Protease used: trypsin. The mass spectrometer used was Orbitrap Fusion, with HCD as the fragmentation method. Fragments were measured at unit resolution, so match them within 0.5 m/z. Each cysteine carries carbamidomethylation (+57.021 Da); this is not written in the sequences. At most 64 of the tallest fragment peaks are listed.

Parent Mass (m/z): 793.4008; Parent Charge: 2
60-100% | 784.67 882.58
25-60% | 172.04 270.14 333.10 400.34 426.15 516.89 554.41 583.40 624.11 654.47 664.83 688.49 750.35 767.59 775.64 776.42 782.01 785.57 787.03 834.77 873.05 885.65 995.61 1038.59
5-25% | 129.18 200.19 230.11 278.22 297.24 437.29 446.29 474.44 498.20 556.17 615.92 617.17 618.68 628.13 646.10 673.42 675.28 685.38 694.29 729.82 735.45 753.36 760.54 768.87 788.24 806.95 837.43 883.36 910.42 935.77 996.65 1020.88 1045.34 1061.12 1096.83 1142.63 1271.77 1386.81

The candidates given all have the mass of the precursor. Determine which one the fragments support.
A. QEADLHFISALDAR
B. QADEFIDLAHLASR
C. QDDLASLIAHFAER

B (QADEFIDLAHLASR). Matched b and y ions: 6 for A, 14 for B and 1 for C.

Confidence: almost certain
Ion assignments:
* 200.19 = b2+
* 297.24 = b3-H2O+
* 426.15 = b4-H2O+
* 446.29 = y4+
* 583.40 = y5+
* 654.47 = y6+
* 767.59 = y7+
* 784.67 = prec-H2O++
* 882.58 = y8+
* 995.61 = y9+
* 996.65 = y9+ iso1
* 1142.63 = y10+
* 1271.77 = y11+
* 1386.81 = y12+